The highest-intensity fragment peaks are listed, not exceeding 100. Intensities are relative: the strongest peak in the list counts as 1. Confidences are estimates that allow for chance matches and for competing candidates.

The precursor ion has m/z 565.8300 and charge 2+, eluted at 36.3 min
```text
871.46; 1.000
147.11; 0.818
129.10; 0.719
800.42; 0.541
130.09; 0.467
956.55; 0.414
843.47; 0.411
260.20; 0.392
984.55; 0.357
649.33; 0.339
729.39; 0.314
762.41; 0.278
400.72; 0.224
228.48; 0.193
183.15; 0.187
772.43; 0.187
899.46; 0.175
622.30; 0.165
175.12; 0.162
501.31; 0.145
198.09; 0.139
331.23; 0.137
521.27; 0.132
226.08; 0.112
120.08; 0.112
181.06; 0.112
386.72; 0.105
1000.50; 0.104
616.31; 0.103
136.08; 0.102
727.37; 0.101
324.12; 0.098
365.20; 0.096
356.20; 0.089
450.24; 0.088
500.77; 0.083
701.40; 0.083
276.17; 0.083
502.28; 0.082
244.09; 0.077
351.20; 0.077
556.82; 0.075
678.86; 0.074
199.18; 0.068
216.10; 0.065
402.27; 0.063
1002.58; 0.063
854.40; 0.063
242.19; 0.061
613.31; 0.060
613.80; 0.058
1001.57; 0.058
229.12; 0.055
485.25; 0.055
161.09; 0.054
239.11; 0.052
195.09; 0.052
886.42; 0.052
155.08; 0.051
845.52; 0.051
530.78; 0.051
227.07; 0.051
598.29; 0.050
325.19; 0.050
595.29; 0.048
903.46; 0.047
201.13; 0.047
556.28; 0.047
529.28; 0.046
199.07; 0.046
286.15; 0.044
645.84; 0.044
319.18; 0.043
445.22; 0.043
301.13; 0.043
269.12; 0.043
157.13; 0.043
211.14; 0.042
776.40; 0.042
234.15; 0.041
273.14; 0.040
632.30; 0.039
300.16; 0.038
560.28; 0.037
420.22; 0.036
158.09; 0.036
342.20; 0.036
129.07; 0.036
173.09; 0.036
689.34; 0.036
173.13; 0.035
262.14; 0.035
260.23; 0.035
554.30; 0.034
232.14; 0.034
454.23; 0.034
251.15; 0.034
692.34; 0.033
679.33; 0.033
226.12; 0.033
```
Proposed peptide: ERSGVSLAALK
Confidence in the match: secure, 99%
Modified residues: none | Mass error: -0.1 ppm | Intensity explained: 57% | Bond coverage: 8 of 10 | Order taken from the database: S3-V5
Explained peaks: y1-H2O at 129.10, y1-NH3 at 130.09, y1 at 147.11, internal SL-CO at 173.13, internal SL at 201.13, y2-H2O at 242.19, y2 at 260.20, b2-NH3 at 269.12, b2 at 286.15, y3 at 331.23, b7-H2O^2+ at 356.20, b7^2+ at 365.20, b8^2+ at 400.72, y4 at 402.27, y10^2+ at 501.31, b5 at 529.28, precursor-H2O^2+ at 556.82, b6-H2O at 598.29, b6 at 616.31, a7 at 701.40, b7 at 729.39, a8 at 772.43, b8 at 800.42, a9 at 843.47, y9 at 845.52, b9 at 871.46, a10 at 956.55, b10 at 984.55

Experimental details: Sampled organism(s): Homo sapiens. Sample conditions: strain: HEK-293T; material: nuclear extract; extract: mNeonGreen-Trap immunoprecipitation. The peptides come from proteins digested with trypsin. Measured on Orbitrap Exploris 480 (HCD).